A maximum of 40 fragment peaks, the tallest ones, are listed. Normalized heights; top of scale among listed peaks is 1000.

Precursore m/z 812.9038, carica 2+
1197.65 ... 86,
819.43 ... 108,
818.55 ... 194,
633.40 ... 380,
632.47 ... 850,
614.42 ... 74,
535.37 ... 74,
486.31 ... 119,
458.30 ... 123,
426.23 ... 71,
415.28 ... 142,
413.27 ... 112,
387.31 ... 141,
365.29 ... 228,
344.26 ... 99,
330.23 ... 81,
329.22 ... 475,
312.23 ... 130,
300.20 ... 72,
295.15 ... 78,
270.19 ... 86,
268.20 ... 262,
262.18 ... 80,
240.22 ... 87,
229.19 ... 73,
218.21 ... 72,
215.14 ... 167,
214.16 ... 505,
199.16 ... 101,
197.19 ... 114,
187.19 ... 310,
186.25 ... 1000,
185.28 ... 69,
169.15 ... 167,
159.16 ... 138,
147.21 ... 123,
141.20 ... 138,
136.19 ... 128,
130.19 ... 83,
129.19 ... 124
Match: NVDVESYWPGLFAK (very high)
PTMs: none
Monoisotopic mass: 1623.7933 Da
Protein match: Large ribosomal subunit protein P1 (406120, A0A7M6USA7)
Protein positions: 36-49
Observed mass: 1623.793 Da
Cleavage: one end was not made by the enzyme
Peak annotations:
mz,ion
147.21,y1
218.21,y2
365.29,y3
535.37,y5
632.47,y6
818.55,y7
1197.65,y10
214.16,b2
329.22,b3
129.19,y1-H2O
614.42,y6-H2O
197.19,b2-NH3
312.23,b3-NH3
186.25,a2
136.19,imm. Y
159.16,imm. W
633.40,y6 13C
819.43,y7 13C

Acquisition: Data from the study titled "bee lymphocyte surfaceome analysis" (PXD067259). Sample origin: Apis mellifera. The sample: material: hemocytes; extract: cell-surface tryptic shaving peptides. Proteins were digested with trypsin. Measured on Orbitrap Exploris 240 (HCD). Expect fragment mass errors of up to 0.5 m/z.